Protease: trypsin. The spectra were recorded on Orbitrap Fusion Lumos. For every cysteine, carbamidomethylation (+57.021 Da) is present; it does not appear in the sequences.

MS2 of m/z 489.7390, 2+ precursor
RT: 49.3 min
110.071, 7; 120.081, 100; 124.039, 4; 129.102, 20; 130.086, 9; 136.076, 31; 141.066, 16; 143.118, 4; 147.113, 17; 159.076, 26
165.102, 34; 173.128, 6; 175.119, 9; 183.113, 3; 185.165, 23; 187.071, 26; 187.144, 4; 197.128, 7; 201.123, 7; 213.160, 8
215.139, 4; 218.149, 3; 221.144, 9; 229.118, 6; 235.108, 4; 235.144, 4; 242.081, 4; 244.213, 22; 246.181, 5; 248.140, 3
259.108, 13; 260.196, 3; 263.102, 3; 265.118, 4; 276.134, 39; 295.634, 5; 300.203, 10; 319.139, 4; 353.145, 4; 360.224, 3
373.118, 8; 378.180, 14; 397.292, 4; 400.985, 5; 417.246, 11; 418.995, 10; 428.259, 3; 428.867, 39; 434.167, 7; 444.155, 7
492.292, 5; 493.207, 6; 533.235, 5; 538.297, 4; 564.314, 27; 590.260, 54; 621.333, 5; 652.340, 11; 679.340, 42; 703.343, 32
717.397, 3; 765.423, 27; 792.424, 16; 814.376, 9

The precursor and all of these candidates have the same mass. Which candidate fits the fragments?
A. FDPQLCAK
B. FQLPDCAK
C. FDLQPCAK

Chosen: B (FQLPDCAK).

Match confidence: 0.99
Peaks accounted for:
Imm-F	120.081
y1-H2O	129.102
y1-NH3	130.086
y1	147.113
y2-NH3	201.123
y2	218.149
a2	248.140
b2-NH3	259.108
b2	276.134
y5++	295.634
int PDC	373.118
y3	378.180
int PDCA	444.155
y4	493.207
y5	590.260
y6	703.343
y7-NH3	814.376
Probable second peptide in the scan: GEIDFGNVK/2 at m/z 489.75, with b2 187.071, y2 246.181, y3 360.224, y4 417.246, y5 564.314, y6 679.340, y7 792.424